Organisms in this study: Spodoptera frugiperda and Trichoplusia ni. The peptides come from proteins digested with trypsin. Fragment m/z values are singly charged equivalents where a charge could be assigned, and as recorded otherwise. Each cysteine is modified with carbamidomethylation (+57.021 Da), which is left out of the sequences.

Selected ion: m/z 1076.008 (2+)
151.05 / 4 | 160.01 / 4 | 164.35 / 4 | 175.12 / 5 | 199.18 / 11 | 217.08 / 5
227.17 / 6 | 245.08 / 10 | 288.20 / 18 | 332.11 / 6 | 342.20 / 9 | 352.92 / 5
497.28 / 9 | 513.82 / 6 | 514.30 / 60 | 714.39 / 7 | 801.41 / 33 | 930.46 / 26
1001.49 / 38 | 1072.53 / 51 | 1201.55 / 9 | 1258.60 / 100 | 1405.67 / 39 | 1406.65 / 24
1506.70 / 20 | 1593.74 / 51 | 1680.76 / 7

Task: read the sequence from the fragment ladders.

Precursor m/z = 1076.008, charge = 2+, neutral mass = 2150.001 Da.

y series read C-terminus first; origin at water plus a proton (19.018):
y1 175.12: +156.10 = R
y2 288.20: +113.08 = L/I
y4 514.30: +226.10 = a gap that fits E + P (order open)
y6 714.39: +200.09 = a gap that fits A + E (order open)
y7 801.41: +87.02 = S
y8 930.46: +129.05 = E
y9 1001.49: +71.03 = A
y10 1072.53: +71.04 = A
y 1258.60: +186.07 = a gap that fits W, or A + D, or E + G (order open)
y 1405.67: +147.07 = F
y 1593.74: +188.07 = a gap that fits G + M, or S + T (order open)
y 1680.76: +87.02 = S
Subtract the last y ion from the whole peptide (MH+): 470.25 = a gap that this step does not resolve

With a proton (1.007) as the starting point, the b ladder from the N-terminus reads:
b2 227.17: +226.16 = perhaps L/I + L/I
b3 342.20: +115.03 = D

The complement of y 1680.76 lies 129.06 from b 342.20: E

Partial sequence: {226.16}DES{188.07}F{186.07}AAES{200.09}{226.10}LR. Each L may be isoleucine.

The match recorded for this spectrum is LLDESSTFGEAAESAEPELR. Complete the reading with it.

The gap of 226.16 is LL, calculated 226.168.
The gap of 188.07 is ST, calculated 188.080.
The gap of 186.07 is GE, calculated 186.064.
The gap of 200.09 is AE, calculated 200.080.
The gap of 226.10 is PE, calculated 226.095.
Its calculated mass is 2150.002 Da, and the precursor gives 2150.001.

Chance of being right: 0.99
Fragment assignments:
y(1) +R 175.12
y(2) +L 288.20
y(4) +PE 514.30
y(6) +AE 714.39
y(7) +S 801.41
y(8) +E 930.46
y(9) +A 1001.49
y(10) +A 1072.53
y(11) +E 1201.55
y(12) +G 1258.60
y(13) +F 1405.67
y(14) +T 1506.70
y(15) +S 1593.74
y(16) +S 1680.76
b(2) +LL 227.17
b(3) +D 342.20
y(4)-NH3 497.28
a(2) 199.18
int(DE) 245.08
int(DES) 332.11